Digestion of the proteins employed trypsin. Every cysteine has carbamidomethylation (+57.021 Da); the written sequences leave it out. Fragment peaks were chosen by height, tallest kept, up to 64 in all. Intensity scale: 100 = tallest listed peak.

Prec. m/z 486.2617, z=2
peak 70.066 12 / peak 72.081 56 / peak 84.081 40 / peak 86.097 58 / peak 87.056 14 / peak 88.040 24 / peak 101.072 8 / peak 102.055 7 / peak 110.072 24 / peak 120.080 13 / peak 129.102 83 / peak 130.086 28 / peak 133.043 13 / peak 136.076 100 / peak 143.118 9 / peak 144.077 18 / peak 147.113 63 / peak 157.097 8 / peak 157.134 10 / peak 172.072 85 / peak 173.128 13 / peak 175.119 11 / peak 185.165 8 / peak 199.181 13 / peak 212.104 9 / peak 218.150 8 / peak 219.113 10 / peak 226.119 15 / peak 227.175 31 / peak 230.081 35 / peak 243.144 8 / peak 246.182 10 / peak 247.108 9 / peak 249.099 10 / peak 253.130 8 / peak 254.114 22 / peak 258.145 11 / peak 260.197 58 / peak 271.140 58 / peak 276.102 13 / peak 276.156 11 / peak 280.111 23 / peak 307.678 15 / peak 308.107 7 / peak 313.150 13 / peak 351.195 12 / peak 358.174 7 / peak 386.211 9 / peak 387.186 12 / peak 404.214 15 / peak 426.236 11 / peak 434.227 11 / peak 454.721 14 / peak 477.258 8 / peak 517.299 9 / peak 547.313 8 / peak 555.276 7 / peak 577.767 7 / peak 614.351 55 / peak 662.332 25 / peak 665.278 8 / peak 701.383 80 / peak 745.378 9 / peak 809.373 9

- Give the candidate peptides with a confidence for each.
  NGVSPIQEK (secure)

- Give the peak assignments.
  P immonium	70.066
V immonium	72.081
K-NH3 immonium	84.081
L/I immonium	86.097
a1	87.056
Q immonium	101.072
E immonium	102.055
y1-H2O	129.102
y1-NH3	130.086
a2	144.077
y1	147.113
int. GV	157.097
b2	172.072
a3	243.144
b3-H2O	253.130
b3-NH3	254.114
y2-H2O	258.145
b3	271.140
y2	276.156
y5++	307.678
y6++	351.195
b4	358.174
y3-NH3	387.186
y3	404.214
int. SPIQ	426.236
precursor-H2O++	477.258
y4	517.299
y5	614.351
y6	701.383

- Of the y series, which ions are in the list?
  y1, y2, y3, y4, y5 and y6.

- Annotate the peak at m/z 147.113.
  m/z 147.113 corresponds to y1, i.e. the last residue (K), charge 1+.